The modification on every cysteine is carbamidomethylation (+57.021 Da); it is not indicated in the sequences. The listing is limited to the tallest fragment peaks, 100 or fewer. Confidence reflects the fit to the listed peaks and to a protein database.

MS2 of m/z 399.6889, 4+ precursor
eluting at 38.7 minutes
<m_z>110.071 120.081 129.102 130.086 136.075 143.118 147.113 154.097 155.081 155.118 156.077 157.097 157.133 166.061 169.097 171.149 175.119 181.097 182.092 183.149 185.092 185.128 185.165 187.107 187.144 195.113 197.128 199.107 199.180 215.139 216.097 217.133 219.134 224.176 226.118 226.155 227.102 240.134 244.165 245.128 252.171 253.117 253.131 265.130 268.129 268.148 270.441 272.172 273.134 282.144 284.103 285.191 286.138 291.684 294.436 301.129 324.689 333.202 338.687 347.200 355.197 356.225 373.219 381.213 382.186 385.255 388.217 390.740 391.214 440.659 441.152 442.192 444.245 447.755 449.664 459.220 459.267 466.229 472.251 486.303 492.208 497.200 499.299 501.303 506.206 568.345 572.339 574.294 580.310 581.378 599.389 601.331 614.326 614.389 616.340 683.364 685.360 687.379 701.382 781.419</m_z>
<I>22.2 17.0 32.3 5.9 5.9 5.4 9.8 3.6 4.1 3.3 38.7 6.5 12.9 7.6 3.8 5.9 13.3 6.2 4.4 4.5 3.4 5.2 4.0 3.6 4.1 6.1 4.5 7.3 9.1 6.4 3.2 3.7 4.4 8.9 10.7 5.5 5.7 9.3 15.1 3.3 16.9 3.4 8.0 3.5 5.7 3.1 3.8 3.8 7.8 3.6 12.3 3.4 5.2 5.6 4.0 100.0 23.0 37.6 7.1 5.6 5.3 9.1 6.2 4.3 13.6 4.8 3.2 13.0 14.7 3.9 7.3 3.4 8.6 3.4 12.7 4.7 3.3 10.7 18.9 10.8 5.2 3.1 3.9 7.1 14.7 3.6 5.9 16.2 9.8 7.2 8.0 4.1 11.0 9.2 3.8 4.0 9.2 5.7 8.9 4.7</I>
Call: KGASDANTDLIGGNPK, carrying a calcium ion in place of two protons (+37.947 Da) at an undetermined site
Confidence: possible, 40%
Runners-up: something else [possible, 60%]
Precursor neutral mass: 1594.726 Da
Annotation: [(120.08, "b3-H2O++"), (129.10, "y1-H2O"), (130.09, "y1-NH3"), (147.11, "y1"), (169.10, "b2-NH3"), (226.16, "y2-H2O"), (240.13, "b3-NH3"), (244.17, "y2"), (440.66, "b9-H2O++"), (441.15, "b9-NH3++"), (442.19, "b5-NH3"), (449.66, "b9++"), (459.22, "b5"), (472.25, "y5"), (497.20, "b10-H2O++"), (506.21, "b10++")]

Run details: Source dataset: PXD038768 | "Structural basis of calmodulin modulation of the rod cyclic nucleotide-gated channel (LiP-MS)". Origin (species): Bos taurus. Recorded for this sample: material: rod outer segment membranes. Proteins were cut into peptides with trypsin. Fragmentation was carried out by HCD, with Orbitrap Exploris 480 as the instrument.